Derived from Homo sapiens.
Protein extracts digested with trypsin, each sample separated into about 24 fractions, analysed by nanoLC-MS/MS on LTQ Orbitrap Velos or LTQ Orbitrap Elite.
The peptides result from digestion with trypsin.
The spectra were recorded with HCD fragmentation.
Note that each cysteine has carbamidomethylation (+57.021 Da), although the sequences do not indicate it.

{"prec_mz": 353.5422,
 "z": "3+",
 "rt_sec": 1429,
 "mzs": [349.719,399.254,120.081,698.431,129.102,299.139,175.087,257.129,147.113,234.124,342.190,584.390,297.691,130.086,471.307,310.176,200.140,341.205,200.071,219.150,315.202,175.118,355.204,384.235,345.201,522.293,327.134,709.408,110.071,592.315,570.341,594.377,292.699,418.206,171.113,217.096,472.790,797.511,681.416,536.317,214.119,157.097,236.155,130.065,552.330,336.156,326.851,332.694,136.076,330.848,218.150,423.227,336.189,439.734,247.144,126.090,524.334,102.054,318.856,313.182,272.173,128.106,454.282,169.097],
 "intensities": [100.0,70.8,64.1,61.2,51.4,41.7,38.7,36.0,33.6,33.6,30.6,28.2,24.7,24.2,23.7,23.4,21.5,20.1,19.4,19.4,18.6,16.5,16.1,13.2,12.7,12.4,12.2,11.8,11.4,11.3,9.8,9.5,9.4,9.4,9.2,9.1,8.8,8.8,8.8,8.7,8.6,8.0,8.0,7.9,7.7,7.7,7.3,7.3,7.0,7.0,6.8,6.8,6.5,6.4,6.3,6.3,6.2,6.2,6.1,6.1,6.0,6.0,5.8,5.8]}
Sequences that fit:
#1 NFVNIRPAK (very strong)
Mods: none
Calculated monoisotopic mass: 1057.6033 Da
Error: +1.4 ppm
Cleavages seen: 8 of 8
Organism: Homo sapiens
Observed mass: 1057.605 Da
Order taken from the database: none
Fragment assignments: 349.719 y_6^2 | 399.254 y_7^2 | 120.081 Imm-F | 698.431 y_6 | 129.102 y_1-H2O | 147.113 y_1 | 234.124 a_2 | 584.390 y_5 | 130.086 y_1-NH3 | 471.307 y_4 | 200.140 y_2-H2O | 341.205 y_6-NH3^2 | 219.150 int(FV-CO) | 315.202 y_3 | 384.235 int(NIR) | 292.699 y_5^2 | 472.790 y_8^2 | 797.511 y_7 | 214.119 int(VN) | 236.155 y_4^2 | 218.150 y_2 | 247.144 int(FV) | 454.282 y_4-NH3 | 169.097 int(PA)